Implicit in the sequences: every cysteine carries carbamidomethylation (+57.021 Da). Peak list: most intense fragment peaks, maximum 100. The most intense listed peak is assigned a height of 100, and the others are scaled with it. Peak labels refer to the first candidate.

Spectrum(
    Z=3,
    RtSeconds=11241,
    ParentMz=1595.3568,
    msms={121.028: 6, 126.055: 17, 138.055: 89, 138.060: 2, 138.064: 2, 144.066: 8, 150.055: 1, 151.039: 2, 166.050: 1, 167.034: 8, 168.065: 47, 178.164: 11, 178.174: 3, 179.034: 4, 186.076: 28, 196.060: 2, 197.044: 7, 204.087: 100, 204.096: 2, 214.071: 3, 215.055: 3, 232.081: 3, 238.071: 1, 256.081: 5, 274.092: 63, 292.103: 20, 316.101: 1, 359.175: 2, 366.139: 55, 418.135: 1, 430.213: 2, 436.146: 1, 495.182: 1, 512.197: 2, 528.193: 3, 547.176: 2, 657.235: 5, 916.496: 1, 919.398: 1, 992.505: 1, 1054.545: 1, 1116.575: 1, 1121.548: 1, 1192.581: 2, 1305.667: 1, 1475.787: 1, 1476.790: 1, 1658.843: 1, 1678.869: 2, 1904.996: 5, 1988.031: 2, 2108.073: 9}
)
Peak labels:
y12	1475.79
b3	359.18
b4	430.21
b8	916.50
b10	1116.58
HexNAc fragment oxonium	138.06
HexNAc fragment oxonium	144.07
HexNAc-2H2O oxonium	168.07
HexNAc-H2O oxonium	186.08
HexNAc oxonium	204.09
NeuAc-H2O oxonium	274.09
NeuAc oxonium	292.10
HexHexNAc oxonium	366.14
HexHexNAcFuc oxonium	512.20
Hex2HexNAc oxonium	528.19
HexHexNAcNeuAc oxonium	657.24
Y1++	1054.55
Y0	1905.00
Y1	2108.07
y12 iso1	1476.79
Top candidate: LMNAPLYLAEWQNITK plus an N-glycan near 2879 Da; its composition is open
Confidence in the match: good, 90%

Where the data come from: The sample: organism: Mus musculus; material: brain; treatment: untreated; extract: C18 desalting, MAX then HILIC glycopeptide enrichment. Proteins were subjected to digestion with trypsin. Note that the data were acquired on Orbitrap Fusion Lumos with HCD fragmentation.